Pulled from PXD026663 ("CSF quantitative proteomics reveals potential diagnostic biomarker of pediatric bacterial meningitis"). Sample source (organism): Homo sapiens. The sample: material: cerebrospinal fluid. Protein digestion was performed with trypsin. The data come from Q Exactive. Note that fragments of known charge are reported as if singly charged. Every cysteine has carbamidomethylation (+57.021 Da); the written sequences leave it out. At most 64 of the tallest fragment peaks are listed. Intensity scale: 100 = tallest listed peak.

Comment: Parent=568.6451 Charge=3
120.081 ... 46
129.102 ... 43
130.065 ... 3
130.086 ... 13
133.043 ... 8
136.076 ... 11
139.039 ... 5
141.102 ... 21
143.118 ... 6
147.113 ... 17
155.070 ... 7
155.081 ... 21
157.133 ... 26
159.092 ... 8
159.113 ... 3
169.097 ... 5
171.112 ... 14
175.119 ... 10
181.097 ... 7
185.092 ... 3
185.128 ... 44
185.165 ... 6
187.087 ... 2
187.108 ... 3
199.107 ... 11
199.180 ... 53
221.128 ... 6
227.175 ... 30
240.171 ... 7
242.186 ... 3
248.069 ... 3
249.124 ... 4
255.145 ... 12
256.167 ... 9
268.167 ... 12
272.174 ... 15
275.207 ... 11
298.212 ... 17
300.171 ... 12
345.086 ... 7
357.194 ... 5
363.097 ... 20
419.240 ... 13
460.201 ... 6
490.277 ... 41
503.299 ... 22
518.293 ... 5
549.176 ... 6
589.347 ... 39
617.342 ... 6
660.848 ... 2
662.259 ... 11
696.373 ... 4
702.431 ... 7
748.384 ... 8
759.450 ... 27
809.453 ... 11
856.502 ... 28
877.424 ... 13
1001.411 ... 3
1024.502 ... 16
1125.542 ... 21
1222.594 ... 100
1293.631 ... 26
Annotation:
147.11	y1
275.21	y2
503.30	y4
617.34	y5
748.38	y6
877.42	y7
1024.50	y8
1125.54	y9
1222.59	y10
1293.63	y11
227.18	b2
298.21	b3
129.10	y1-H2O
130.09	y1-NH3
199.18	a2
141.10	int(AP-CO)
157.13	int(LA-CO)
169.10	int(AP)
171.11	int(PT-CO)
181.10	int(PT-H2O)
185.13	int(LA)
199.11	int(PT)
221.13	int(TF-CO)
249.12	int(TF)
256.17	int(ALA)
357.19	int(PMK)
120.08	imm F
Peptide call: ILALAPTFEMNPMKK, probability 99%
Precursor error: -0.9 ppm; Intensity explained: 60%; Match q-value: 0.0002; Species: Homo sapiens